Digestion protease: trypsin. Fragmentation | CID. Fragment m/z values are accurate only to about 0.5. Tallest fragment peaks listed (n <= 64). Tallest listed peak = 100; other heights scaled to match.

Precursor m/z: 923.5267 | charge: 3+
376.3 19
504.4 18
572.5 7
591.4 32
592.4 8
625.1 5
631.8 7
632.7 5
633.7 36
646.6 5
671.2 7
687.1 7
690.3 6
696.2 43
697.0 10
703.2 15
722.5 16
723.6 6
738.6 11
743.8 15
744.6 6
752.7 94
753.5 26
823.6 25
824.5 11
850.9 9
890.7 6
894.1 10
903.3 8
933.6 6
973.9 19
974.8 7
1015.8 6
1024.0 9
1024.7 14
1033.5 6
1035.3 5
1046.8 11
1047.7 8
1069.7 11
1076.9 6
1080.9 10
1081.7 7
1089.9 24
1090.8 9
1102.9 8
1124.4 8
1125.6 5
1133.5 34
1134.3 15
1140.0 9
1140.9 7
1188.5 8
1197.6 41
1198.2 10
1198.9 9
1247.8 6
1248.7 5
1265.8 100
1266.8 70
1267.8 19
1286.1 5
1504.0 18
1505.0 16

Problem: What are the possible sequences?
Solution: VK[TMT6plex]DVYVITDQIPVFVTMSQK[TMT6plex] - 99%

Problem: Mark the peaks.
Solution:
y1 376.3
y2 504.4
y3 591.4
y4 722.5
y5 823.6
y7 1069.7
y9 1265.8
y9(2+) 633.7
y10(2+) 690.3
y19(3+) 890.7
b3 572.5
b6 933.6
b7 1046.8
b10(2+) 696.2
b11 1504.0
b11(2+) 752.7
b13(2+) 850.9
b15(2+) 973.9
b16(2+) 1024.0
b17(2+) 1089.9
b18(2+) 1133.5
b19(2+) 1197.6
y9-H2O 1247.8
b10-H2O(2+) 687.1
b11-H2O(2+) 743.8
b17-H2O(2+) 1080.9
b18-H2O(2+) 1124.4
y3+i 592.4
y4+i 723.6
y5+i 824.5
b7+i 1047.7
y9-H2O+i 1248.7
y9+i 1266.8
b11+i 1505.0

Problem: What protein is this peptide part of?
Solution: Transmembrane glycoprotein NMB (Gpnmb, Q99P91), residues 226 to 245.

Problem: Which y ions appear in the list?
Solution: y1, y2, y3, y4, y5, y7, y9, y10 and y19.